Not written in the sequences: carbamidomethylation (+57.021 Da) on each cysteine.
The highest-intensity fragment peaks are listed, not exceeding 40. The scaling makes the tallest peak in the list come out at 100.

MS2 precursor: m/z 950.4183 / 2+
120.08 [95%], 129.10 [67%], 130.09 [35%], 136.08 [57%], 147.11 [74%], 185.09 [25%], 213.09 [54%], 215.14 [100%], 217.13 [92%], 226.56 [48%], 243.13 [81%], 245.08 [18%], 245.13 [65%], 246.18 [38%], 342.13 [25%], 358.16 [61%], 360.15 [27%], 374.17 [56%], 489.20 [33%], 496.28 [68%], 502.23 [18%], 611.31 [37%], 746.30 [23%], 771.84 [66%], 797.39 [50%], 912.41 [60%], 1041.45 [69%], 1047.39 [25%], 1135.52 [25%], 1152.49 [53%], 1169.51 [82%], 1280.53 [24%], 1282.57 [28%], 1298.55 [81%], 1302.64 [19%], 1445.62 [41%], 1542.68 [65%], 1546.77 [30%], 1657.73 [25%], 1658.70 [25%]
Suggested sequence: IEDPFEQEDWDSYVK (0.99)
Mods: none
Calculated mass: 1898.8210 Da
Precursor error: +0.5 ppm
Matched intensity: 88%
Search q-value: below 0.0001
Termini: one end was not made by the enzyme
Stretches of unproven order: I1-E2, S12-Y13
Fragment annotation:
| m/z | ion |
|---|---|
| 215.14 | a2 |
| 120.08 | immonium F |
| 217.13 | internal-PF-CO |
| 1169.51 | y9 |
| 243.13 | b2 |
| 1298.55 | y10 |
| 147.11 | y1 |
| 1041.45 | y8 |
| 496.28 | y4 |
| 129.10 | y1-H2O |
| 771.84 | y12++ |
| 245.13 | internal-PF |
| 1542.68 | y12 |
| 358.16 | b3 |
| 912.41 | y7 |
| 136.08 | immonium Y |
| 374.17 | internal-PFE |
| 213.09 | internal-DP |
| 1152.49 | y9-NH3 |
| 797.39 | y6 |
| 1445.62 | y11 |
| 246.18 | y2 |
| 611.31 | y5 |
| 130.09 | y1-NH3 |
| 489.20 | internal-EDPF |
| 360.15 | internal-DPF |
| 185.09 | internal-DP-CO |
| 342.13 | internal-EDP |
| 1280.53 | y10-H2O |
| 746.30 | internal-PFEQED |
| 245.08 | internal-ED |

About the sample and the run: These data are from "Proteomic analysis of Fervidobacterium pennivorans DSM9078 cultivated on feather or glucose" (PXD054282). The analysed material came from Fervidobacterium pennivorans DSM 9078. Experimental condition: strain: DSM 9078; genome: CP003260. enzyme=trypsin. Instrument of acquisition: Orbitrap Exploris 480.